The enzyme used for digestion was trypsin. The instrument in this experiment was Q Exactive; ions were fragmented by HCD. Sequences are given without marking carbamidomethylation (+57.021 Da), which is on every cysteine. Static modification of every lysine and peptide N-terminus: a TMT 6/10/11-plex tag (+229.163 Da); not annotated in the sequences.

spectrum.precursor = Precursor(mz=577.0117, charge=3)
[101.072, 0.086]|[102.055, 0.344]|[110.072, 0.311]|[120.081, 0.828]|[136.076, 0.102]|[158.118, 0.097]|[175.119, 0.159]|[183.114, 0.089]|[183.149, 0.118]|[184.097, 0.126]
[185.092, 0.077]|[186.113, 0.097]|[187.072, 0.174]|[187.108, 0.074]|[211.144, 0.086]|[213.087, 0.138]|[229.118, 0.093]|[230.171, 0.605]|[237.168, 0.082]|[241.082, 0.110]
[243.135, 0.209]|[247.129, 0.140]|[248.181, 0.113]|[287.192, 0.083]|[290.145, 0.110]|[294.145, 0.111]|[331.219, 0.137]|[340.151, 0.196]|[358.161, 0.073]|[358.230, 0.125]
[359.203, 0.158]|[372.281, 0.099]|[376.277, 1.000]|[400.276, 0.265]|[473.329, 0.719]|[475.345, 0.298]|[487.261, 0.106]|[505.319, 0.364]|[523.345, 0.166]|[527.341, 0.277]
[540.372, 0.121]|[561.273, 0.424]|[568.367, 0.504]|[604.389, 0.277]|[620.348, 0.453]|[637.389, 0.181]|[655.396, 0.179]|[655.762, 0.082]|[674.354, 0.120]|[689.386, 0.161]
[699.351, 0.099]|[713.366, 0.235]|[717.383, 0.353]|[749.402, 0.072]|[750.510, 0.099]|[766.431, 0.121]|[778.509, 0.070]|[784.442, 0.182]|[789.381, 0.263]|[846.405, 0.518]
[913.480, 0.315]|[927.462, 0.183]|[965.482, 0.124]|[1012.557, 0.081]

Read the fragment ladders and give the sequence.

A precursor at m/z 577.0117 with charge 3+ means a neutral mass of 1728.013 Da.

Reading the y ions from the C-terminus, with water plus a proton (19.018) as the start:
y1 376.277: +357.259 = K(+229.16)
y2 475.345: +99.068 = V
y3 604.389: +129.044 = E
Between the last y ion and the whole peptide (MH+): 1124.63 = a gap, left open

Reading the b ions from the N-terminus, with a proton (1.007) as the start:
b1 331.219: +330.212 = T with the terminal +229.16
b3 527.341: +196.122 = perhaps P + V (order unknown)
b4 655.396: +128.055 = Q
b5 784.442: +129.046 = E
b6 913.480: +129.038 = E
b7 1012.557: +99.077 = V

The complement of y 604.389 lies 113.08 from b 1012.557: L/I

Combined: T(196.122 Da)QEEVLEVK. These steps give only the mass of each gap. Read L as L or I.

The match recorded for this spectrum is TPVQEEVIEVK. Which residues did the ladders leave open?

PV accounts for the 196.122 gap (calc. 196.121).
Calculated mass 1728.007 Da; observed 1728.013 Da.

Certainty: 0.99
Interpreted peaks:
y1: 376.277
y2: 475.345
y3: 604.389
b1: 331.219
b3: 527.341
b4: 655.396
b5: 784.442
b6: 913.480
b7: 1012.557
b4-H2O: 637.389
b5-H2O: 766.431
a2: 400.276
internal-EEV-H2O: 340.151
internal-EEV: 358.161
Imm-Q: 101.072
Imm-E: 102.055
tag ion: 230.171